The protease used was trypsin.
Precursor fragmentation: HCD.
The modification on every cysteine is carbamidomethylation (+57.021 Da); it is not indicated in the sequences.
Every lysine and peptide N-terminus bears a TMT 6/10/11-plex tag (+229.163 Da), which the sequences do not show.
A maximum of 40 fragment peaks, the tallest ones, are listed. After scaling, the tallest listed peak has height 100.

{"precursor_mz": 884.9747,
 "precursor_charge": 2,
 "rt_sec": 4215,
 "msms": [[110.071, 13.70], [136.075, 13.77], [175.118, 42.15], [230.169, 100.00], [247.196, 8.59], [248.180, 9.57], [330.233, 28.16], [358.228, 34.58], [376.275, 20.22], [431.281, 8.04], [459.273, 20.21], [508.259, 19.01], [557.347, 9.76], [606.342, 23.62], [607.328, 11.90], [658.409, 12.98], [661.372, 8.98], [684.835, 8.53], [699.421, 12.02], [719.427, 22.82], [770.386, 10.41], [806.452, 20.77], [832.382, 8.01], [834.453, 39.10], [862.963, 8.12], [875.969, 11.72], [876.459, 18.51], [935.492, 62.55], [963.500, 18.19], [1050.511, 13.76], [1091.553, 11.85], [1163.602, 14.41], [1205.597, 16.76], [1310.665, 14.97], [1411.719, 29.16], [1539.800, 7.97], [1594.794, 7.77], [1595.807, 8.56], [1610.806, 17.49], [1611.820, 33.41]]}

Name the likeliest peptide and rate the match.
1. QTFIDEQNYILR - 99%

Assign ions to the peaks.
{"y1": 175.118, "y6": 806.452, "y7": 935.492, "y8": 1050.511, "y9": 1163.602, "y10": 1310.665, "y11": 1411.719, "b1": 358.228, "b2": 459.273, "b3": 606.342, "b4": 719.427, "b5": 834.453, "b6": 963.500, "b7": 1091.553, "b8": 1205.597, "a1": 330.233, "a2": 431.281, "precursor-H2O^2": 875.969, "precursor-NH3^2": 876.459, "imm(Y)": 136.075, "whole tag": 230.169}

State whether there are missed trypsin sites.
There are none.

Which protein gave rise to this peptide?
PAX-interacting protein 1 (Paxip1, Q6NZQ4, Mus musculus), residues 924 to 935.

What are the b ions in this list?
b1, b2, b3, b4, b5, b6, b7 and b8.

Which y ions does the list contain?
y1, y6, y7, y8, y9, y10 and y11.